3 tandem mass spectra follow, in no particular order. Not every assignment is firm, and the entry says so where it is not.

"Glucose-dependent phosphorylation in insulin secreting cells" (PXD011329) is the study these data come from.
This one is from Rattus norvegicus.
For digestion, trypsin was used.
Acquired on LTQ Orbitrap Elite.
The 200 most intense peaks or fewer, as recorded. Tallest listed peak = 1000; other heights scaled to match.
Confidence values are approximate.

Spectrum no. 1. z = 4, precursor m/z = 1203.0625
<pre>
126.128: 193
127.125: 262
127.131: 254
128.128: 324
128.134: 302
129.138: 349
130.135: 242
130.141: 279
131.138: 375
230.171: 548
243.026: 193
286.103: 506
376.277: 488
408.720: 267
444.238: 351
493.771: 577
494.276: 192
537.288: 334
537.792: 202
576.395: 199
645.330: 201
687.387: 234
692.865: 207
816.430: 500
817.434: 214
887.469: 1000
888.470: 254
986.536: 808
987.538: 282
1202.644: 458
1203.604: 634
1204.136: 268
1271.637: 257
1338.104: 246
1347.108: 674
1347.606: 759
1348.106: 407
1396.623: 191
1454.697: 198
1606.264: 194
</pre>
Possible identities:
- [TMT6plex]-SQELEAVSESLVSSETIPESLDS[Phospho]AHHGGEDETEEEGESIK[TMT6plex] (outside chance)
- [TMT6plex]-SQELEAVSESLVSSETIPESLDSAHHGGEDET[Phospho]EEEGESIK[TMT6plex] (outside chance)
- [TMT6plex]-SQELEAVSESLVSSETIPES[Phospho]LDSAHHGGEDETEEEGESIK[TMT6plex] (outside chance)
- [TMT6plex]-SQELEAVSES[Phospho]LVSSETIPESLDSAHHGGEDETEEEGESIK[TMT6plex] (outside chance)
Positional isomers that this scan does not fully resolve.
Fragment ions under the best match: 126.13 [reporter ion] | 127.13 [reporter ion] | 127.13 [reporter ion] | 128.13 [reporter ion] | 128.13 [reporter ion] | 129.14 [reporter ion] | 130.14 [reporter ion] | 130.14 [reporter ion] | 131.14 [reporter ion] | 230.17 [intact tag] | 376.28 [y1] | 576.40 [y3] | 687.39 [b4] | 816.43 [b5] | 817.43 [b5 M+1] | 887.47 [b6] | 888.47 [b6 M+1] | 986.54 [b7] | 987.54 [b7 M+1] | 1271.64 [b10-H2O] | 1347.11 [y23-H3PO4²⁺] | 1347.61 [y23-H3PO4²⁺ M+1] | 1348.11 [y23-H3PO4²⁺ M+2]

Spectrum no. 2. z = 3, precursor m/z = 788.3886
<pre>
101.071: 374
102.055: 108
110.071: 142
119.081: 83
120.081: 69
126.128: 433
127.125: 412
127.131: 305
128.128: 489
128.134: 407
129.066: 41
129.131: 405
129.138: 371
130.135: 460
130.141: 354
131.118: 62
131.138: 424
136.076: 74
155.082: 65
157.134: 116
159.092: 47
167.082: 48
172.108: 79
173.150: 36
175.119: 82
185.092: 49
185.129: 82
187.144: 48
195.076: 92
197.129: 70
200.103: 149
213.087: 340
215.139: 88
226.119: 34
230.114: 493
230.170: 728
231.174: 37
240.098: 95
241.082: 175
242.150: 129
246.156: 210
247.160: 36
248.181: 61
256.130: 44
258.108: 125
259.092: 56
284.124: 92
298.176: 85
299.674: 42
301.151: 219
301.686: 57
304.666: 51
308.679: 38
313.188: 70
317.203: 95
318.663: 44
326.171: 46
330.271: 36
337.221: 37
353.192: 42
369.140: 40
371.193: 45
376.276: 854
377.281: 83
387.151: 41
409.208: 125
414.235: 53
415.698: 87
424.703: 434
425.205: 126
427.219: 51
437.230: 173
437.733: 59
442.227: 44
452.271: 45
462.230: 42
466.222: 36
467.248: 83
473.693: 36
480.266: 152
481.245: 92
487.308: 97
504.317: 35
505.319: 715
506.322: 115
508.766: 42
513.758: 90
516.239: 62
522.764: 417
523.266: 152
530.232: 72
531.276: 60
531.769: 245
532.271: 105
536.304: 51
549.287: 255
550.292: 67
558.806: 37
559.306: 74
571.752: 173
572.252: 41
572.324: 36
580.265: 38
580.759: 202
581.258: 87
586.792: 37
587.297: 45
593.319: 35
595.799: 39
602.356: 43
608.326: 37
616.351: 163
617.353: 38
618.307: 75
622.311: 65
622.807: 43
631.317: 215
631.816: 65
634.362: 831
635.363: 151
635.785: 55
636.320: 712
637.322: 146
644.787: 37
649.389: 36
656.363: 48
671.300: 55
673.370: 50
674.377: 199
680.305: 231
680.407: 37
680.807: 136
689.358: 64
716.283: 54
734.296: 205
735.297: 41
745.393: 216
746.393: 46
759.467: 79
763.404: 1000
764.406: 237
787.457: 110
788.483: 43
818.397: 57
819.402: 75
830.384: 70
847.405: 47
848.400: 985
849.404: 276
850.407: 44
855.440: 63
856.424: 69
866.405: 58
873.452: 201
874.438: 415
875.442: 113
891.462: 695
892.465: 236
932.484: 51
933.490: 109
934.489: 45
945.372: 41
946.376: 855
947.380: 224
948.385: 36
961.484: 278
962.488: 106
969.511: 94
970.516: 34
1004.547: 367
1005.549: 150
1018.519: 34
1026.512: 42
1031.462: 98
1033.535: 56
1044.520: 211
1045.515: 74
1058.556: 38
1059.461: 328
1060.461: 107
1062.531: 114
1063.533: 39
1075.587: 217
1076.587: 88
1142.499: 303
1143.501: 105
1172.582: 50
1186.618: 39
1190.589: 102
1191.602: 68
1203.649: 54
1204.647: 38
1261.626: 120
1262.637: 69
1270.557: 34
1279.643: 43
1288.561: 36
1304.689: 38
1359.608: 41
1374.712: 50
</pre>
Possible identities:
- [TMT6plex]-SYS[Phospho]SPDITQALQEEEK[TMT6plex] (favoured)
- [TMT6plex]-SYSS[Phospho]PDITQALQEEEK[TMT6plex] (outside chance)
Positional isomers that this scan does not fully resolve.
Species: Rattus norvegicus
Fragment ions under the best match: 101.07 [imm Q] | 102.06 [imm E] | 126.13 [reporter ion] | 127.13 [reporter ion] | 127.13 [reporter ion] | 128.13 [reporter ion] | 128.13 [reporter ion] | 129.13 [reporter ion] | 129.14 [reporter ion] | 130.14 [reporter ion] | 130.14 [reporter ion] | 131.14 [reporter ion] | 136.08 [imm Y] | 157.13 [AL-CO internal] | 167.08 [SP-H2O internal] | 172.11 [QA-CO internal] | 185.09 [SP internal] | 185.13 [AL internal] | 187.14 [IT-CO internal] | 197.13 [IT-H2O internal] | 200.10 [QA internal] | 213.09 [PD internal] | 215.14 [IT internal] | 230.11 [TQ internal] | 230.17 [intact tag] | 231.17 [intact tag M+1] | 240.10 [QE-H2O internal] | 241.08 [EE-H2O internal] | 242.15 [LQ internal] | 258.11 [QE internal] | 259.09 [EE internal] | 301.15 [TQA internal] | 308.68 [y3-H2O²⁺] | 313.19 [QAL internal] | 317.20 [b1] | 326.17 [PDI internal] | 369.14 [QEE-H2O internal] | 371.19 [LQE internal] | 376.28 [y1] | 377.28 [y1 M+1] | 387.15 [QEE internal] | 414.24 [ITQA internal] | 427.22 [PDIT internal] | 437.23 [y5-H2O²⁺] | 437.73 [y5-H2O²⁺ M+1] | 442.23 [ALQE internal] | 452.27 [a2] | 480.27 [b2] | 487.31 [y2-H2O] | 505.32 [y2] | 506.32 [y2 M+1] | 549.29 [b3-H3PO4] | 550.29 [b3-H3PO4 M+1] | 593.32 [y8-H2O²⁺] | 616.35 [y3-H2O] | 617.35 [y3-H2O M+1] | 634.36 [y3] | 635.36 [y3 M+1] | 636.32 [b4-H3PO4] | 637.32 [b4-H3PO4 M+1] | 716.28 [b4-H2O] | 734.30 [b4] | 735.30 [b4 M+1] | 745.39 [y4-H2O] | 746.39 [y4-H2O M+1] | 763.40 [y4] | 764.41 [y4 M+1] | 848.40 [b6-H3PO4] | 849.40 [b6-H3PO4 M+1] | 850.41 [b6-H3PO4 M+2] | 873.45 [y5-H2O] | 874.44 [y5-NH3] | 875.44 [y5-NH3 M+1] | 891.46 [y5] | 892.47 [y5 M+1] | 946.38 [b6] | 947.38 [b6 M+1] | 948.39 [b6 M+2] | 961.48 [b7-H3PO4] | 962.49 [b7-H3PO4 M+1] | 1004.55 [y6] | 1005.55 [y6 M+1] | 1031.46 [a7] | 1058.56 [y7-NH3] | 1059.46 [b7] | 1060.46 [b7 M+1] | 1062.53 [b8-H3PO4] | 1063.53 [b8-H3PO4 M+1] | 1075.59 [y7] | 1076.59 [y7 M+1] | 1142.50 [b8-H2O] | 1143.50 [b8-H2O M+1] | 1186.62 [y8-NH3] | 1190.59 [b9-H3PO4] | 1191.60 [b9-H3PO4 M+1] | 1203.65 [y8] | 1204.65 [y8 M+1] | 1261.63 [b10-H3PO4] | 1262.64 [b10-H3PO4 M+1] | 1270.56 [b9-H2O] | 1288.56 [b9] | 1304.69 [y9] | 1359.61 [b10] | 1374.71 [b11-H3PO4]

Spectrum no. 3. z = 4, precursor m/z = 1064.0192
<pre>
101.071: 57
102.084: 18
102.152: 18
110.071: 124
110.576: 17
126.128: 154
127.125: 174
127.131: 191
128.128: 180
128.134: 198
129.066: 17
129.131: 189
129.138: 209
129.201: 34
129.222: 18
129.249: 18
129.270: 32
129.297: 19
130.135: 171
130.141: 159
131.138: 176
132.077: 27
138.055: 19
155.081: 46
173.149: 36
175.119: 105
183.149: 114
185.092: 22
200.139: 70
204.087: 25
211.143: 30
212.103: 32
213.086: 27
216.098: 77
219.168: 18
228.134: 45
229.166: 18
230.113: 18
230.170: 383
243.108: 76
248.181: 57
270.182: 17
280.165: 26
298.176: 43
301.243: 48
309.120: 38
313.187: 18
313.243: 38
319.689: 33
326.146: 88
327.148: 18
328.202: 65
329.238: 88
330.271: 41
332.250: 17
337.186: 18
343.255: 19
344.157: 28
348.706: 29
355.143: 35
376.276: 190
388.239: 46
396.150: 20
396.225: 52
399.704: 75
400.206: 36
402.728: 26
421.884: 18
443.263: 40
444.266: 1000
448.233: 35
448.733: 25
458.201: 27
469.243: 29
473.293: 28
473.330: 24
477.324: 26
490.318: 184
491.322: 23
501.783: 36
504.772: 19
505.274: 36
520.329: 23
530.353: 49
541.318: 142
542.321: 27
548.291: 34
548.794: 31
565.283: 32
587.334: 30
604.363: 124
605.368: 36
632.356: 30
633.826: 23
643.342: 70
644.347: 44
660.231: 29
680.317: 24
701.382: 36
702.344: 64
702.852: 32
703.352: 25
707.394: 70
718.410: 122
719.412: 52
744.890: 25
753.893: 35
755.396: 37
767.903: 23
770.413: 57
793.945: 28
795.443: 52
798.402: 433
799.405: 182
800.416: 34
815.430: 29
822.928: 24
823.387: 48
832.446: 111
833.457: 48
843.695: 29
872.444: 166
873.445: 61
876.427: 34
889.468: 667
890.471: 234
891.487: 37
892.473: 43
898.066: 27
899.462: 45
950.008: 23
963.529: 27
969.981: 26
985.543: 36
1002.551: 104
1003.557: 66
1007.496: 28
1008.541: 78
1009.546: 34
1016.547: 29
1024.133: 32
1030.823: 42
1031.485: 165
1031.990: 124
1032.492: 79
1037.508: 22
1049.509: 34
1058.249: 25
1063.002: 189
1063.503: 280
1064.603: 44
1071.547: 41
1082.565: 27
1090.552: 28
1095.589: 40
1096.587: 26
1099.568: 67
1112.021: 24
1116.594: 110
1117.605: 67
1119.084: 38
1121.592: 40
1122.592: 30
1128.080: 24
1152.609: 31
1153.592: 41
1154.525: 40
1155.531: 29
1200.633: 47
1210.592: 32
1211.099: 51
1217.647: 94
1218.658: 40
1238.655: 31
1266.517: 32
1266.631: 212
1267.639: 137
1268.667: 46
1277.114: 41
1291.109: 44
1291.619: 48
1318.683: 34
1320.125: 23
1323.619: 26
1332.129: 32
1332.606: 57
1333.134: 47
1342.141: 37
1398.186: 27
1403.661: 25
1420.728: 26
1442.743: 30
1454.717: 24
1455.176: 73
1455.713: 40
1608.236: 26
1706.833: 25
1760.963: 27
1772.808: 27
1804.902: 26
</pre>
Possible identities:
- [TMT6plex]-VDPPC[Carbamidomethyl]PLSGNPGIQVHEDYDC[Carbamidomethyl]TLNQTNIGNNNNK[TMT6plex] (secure)
Modified residues: a TMT 6/10/11-plex tag on the N-terminus, carbamidomethylation on C5, carbamidomethylation on C21 and a TMT 6/10/11-plex tag on K34
Share of listed intensity explained: 63%
Species: Rattus norvegicus
Fragment ions: 101.07 [imm Q] | 110.07 [imm H] | 126.13 [reporter ion] | 127.13 [reporter ion] | 127.13 [reporter ion] | 128.13 [reporter ion] | 128.13 [reporter ion] | 129.13 [reporter ion] | 129.14 [reporter ion] | 130.14 [reporter ion] | 130.14 [reporter ion] | 131.14 [reporter ion] | 155.08 [PG internal] | 183.15 [PL-CO internal] | 185.09 [DP-CO internal] | 200.14 [QV-CO internal] | 211.14 [PL internal] | 212.10 [NP internal] | 213.09 [DP internal] | 216.10 [TN internal] | 228.13 [QV internal] | 230.11 [QT internal] | 230.17 [intact tag] | 243.11 [NQ internal] | 280.17 [PLS-H2O internal] | 298.18 [PLS internal] | 301.24 [a1] | 326.15 [GNPG internal] | 327.15 [GNPG internal M+1] | 329.24 [b1] | 344.16 [NQT internal] | 355.14 [PPC[Carbamidomethyl] internal] | 376.28 [y1] | 396.23 [PGIQ internal] | 444.27 [b2] | 458.20 [NQTN internal] | 469.24 [PLSGN internal] | 473.29 [y2-NH3] | 490.32 [y2] | 491.32 [y2 M+1] | 501.78 [y7²⁺] | 541.32 [b3] | 542.32 [b3 M+1] | 565.28 [PPC[Carbamidomethyl]PL internal] | 587.33 [y3-NH3] | 604.36 [y3] | 605.37 [y3 M+1] | 632.36 [PGIQVH internal] | 701.38 [y4-NH3] | 718.41 [y4] | 719.41 [y4 M+1] | 798.40 [b5] | 799.41 [b5 M+1] | 800.42 [b5 M+2] | 815.43 [y5-NH3] | 832.45 [y5] | 833.46 [y5 M+1] | 872.44 [y6-NH3] | 873.45 [y6-NH3 M+1] | 889.47 [y6] | 890.47 [y6 M+1] | 1002.55 [y7] | 1003.56 [y7 M+1] | 1008.54 [b7] | 1009.55 [b7 M+1] | 1099.57 [y8-NH3] | 1116.59 [y8] | 1117.61 [y8 M+1] | 1217.65 [y9] | 1218.66 [y9 M+1] | 1266.63 [b10] | 1267.64 [b10 M+1] | 1332.61 [b22-NH3²⁺]